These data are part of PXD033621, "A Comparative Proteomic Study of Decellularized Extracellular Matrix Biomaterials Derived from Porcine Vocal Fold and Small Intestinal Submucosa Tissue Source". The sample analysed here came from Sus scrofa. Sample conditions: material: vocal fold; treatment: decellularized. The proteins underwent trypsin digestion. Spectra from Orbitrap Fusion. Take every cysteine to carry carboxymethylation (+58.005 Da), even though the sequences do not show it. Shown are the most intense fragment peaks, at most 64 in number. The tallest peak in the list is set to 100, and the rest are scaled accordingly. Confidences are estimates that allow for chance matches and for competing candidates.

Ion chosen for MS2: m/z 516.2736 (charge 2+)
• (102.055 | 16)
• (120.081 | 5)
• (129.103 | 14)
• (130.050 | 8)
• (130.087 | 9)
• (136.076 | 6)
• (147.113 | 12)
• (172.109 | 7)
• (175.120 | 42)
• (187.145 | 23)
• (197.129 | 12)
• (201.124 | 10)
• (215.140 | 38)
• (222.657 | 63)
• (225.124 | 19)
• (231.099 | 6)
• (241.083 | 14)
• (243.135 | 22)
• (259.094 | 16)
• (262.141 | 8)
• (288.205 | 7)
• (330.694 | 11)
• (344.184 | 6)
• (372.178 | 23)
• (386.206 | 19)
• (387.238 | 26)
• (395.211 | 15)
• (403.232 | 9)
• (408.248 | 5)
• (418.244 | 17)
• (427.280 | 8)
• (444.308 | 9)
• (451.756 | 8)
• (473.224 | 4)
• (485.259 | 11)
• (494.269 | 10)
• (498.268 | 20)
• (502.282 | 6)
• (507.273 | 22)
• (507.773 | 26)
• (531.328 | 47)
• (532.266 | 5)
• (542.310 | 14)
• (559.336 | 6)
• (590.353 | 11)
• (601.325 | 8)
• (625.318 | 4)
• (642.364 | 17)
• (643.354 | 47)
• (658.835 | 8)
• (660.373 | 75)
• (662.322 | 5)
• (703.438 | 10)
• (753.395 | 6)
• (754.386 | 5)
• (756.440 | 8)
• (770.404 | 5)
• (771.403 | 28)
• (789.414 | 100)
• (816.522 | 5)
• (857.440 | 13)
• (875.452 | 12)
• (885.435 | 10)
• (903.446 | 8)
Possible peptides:
1) ELEEKLDR: almost certain, 99%
Modified residues: none
Mass error: +3.1 ppm
Explained intensity: 53%
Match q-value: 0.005
Species: Sus scrofa
Observed mass: 1030.533 Da
Explained peaks: 175.120 -> y1, 403.232 -> y3, 531.328 -> y4, 660.373 -> y5, 789.414 -> y6, 395.211 -> y6^2, 451.756 -> y7^2, 243.135 -> b2, 372.178 -> b3, 386.206 -> y3-NH3, 642.364 -> y5-H2O, 771.403 -> y6-H2O, 225.124 -> b2-H2O, 102.055 -> a1, 215.140 -> a2, 344.184 -> a3, 507.273 -> precursor-H2O^2, 231.099 -> internal EE-CO, 241.083 -> internal EE-H2O, 259.094 -> internal EE, 507.773 -> precursor-H2O^2+i